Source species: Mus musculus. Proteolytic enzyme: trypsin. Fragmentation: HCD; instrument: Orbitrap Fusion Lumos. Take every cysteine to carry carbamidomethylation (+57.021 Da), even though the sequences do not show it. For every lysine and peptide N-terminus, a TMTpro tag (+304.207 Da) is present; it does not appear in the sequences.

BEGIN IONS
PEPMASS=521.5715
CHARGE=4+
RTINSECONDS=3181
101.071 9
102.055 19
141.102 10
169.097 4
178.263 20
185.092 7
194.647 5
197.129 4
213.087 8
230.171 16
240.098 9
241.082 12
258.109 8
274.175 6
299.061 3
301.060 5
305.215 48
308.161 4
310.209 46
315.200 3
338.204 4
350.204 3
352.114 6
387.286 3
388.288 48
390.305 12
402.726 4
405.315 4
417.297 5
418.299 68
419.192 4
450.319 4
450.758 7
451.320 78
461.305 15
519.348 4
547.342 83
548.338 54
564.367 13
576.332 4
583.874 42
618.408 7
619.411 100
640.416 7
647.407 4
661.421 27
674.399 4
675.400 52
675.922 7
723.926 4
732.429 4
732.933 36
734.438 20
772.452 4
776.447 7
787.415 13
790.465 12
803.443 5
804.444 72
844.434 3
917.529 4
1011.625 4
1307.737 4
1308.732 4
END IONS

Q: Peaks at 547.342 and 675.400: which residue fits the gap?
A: Gap: 128.058 | Match: glutamine (Q) | Residue mass: 128.059

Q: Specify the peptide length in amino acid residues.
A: Peptide length = 10 residues.

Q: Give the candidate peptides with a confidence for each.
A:
  LEQELKDPAK | 99%

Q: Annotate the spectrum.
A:
101.071 Imm-Q
102.055 Imm-E
141.102 internal-PA-CO
169.097 internal-PA
185.092 internal-DP-CO
213.087 internal-DP
240.098 internal-EQ-H2O
258.109 internal-EQ
305.215 cleaved tag
310.209 y_3++
390.305 a_1+
418.299 b_1+
451.320 y_1+
519.348 a_2+
547.342 b_2+
548.338 internal-KD
583.874 y_5++
619.411 y_3+
640.416 y_6++
647.407 a_3+
661.421 internal-LKD
675.400 b_3+
723.926 b_7-H2O++
732.933 b_7++
734.438 y_4+
772.452 b_8-H2O++
776.447 a_4+
787.415 b_4-NH3+
790.465 internal-ELKD
804.444 b_4+
917.529 b_5+

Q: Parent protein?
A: DCN1-like protein 2 (Dcun1d2, Q8BZJ7), residues 144 to 153.

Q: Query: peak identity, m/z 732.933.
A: It is b_7++ at m/z 732.933: the first 7 residues (LEQELKD), charge 2+.